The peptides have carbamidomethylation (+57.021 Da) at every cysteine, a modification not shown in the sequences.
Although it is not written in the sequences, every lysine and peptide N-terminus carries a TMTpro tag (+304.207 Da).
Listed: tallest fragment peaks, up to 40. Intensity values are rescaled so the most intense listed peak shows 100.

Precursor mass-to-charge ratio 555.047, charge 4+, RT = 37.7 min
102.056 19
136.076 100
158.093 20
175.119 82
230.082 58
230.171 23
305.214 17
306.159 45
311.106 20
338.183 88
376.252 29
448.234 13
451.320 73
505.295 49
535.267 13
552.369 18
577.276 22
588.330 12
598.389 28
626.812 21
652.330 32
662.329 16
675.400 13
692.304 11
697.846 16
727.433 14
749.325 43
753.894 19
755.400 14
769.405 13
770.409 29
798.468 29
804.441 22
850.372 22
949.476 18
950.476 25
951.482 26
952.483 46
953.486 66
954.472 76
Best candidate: SEPHPIGDDAAAAETK
Assignment confidence: 90%
Also possible: none
PTMs: only the fixed ones; Backbone bonds with an ion: 6 of 15; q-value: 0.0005; Protein: Glucose-6-phosphate/phosphate translocator 1, chloroplastic (GPT1, Q9M5A9); Location: 73-88; Organism: Arabidopsis thaliana
Peak annotations: 451.320 [y1] | 552.369 [y2] | 755.400 [b4] | 626.812 [b9^2] | 662.329 [b10^2] | 697.846 [b11^2] | 102.056 [imm E] | 305.214 [intact tag]
Likely interfering peptide: AEM(+15.99)YTGDEICR/3 at m/z 555.59, with 175.119 [y1] | 448.234 [y3] | 505.295 [b2] | 577.276 [y4] | 652.330 [b3] | 692.304 [y5] | 749.325 [y6] | 850.372 [y7]

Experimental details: The sample was obtained from Arabidopsis thaliana. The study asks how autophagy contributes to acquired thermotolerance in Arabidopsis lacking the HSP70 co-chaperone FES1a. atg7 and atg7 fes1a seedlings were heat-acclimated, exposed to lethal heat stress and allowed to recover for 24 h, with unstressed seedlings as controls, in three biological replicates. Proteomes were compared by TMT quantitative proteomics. Experimental condition: material: seedlings; medium: MS solid medium. Cleavage enzyme: trypsin. Run on Q Exactive HF, fragmented with HCD.